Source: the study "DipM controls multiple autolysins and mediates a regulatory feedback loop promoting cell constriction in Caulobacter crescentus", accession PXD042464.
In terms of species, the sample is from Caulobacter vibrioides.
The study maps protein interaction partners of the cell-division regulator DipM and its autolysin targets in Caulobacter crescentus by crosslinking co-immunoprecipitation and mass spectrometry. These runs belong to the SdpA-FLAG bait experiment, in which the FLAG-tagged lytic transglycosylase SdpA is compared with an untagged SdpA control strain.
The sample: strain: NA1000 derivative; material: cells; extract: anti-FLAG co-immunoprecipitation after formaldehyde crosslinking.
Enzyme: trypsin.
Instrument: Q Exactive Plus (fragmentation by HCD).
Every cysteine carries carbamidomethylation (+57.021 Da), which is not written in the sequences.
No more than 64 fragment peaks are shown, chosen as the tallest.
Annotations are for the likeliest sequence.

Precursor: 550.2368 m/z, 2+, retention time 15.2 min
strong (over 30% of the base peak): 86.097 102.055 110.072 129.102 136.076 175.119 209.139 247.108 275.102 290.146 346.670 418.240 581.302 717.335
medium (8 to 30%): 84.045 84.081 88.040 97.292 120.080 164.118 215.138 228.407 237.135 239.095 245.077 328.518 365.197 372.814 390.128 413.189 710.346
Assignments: 175.119 [y1 +R], 290.146 [y2 +D], 418.240 [y3 +K], 581.302 [y4 +Y], 710.346 [y5 +E], 413.189 [y6++ +D], 275.102 [b2 +[Gln->pyro-Glu]-QY], 390.128 [b3 +D], 346.670 [y5-H2O++], 84.045 [a1], 247.108 [a2], 245.077 [internal DE], 84.081 [Imm-K-NH3], 88.040 [Imm-D], 102.055 [Imm-E], 136.076 [Imm-Y]
Sequence: [Gln->pyro-Glu]-QYDEYKDR - 0.99
Calculated monoisotopic mass: 1098.4618 Da; Mass error: -2.5 ppm; Explained intensity: 59%; Bond coverage: 6 of 7; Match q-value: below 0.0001; From protein: Transcription termination/antitermination protein NusA (nusA, A0A0H3C3M7); Species: Caulobacter vibrioides; Observed mass: 1098.459 Da; Order taken from the database: Q1-Y2